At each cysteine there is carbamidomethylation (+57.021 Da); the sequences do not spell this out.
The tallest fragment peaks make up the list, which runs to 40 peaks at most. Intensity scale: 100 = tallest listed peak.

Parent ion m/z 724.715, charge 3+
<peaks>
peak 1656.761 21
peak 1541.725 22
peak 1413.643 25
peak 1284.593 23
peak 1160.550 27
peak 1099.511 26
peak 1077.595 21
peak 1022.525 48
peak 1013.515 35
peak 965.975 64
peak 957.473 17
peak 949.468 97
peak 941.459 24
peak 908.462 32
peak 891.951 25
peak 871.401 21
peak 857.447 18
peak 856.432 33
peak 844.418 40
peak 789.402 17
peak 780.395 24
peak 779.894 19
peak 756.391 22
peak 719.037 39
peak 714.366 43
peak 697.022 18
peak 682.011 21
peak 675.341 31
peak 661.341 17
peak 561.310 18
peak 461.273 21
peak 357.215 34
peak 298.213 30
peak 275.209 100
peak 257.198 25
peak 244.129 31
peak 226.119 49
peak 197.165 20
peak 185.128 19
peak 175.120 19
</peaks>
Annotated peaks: [(185.128, "int. AI"), (244.129, "int. DK"), (257.198, "y2-18"), (275.209, "y2"), (357.215, "b3"), (461.273, "y4"), (661.341, "y6"), (682.011, "y18^3"), (714.366, "y13-17^2"), (719.037, "precursor-17^3"), (756.391, "b13^2"), (779.894, "y14^2"), (780.395, "y14^2 13C"), (789.402, "y7"), (844.418, "y15^2"), (856.432, "b15^2"), (891.951, "b16^2"), (908.462, "y16^2"), (949.468, "b17^2"), (957.473, "y17-17^2"), (965.975, "y17^2"), (1013.515, "b18^2"), (1022.525, "y18^2")]
Peptide call: KLDKENAIDRAEQAEADKK [toss-up, 50%]; else KLDKENALDRAEQAEADKK [toss-up, 50%]

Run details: The analysed material came from Homo sapiens. Experimental condition: material: cultured colon cancer cells; method: Q Exactive LC-MS/MS. The spectra were recorded with HCD fragmentation.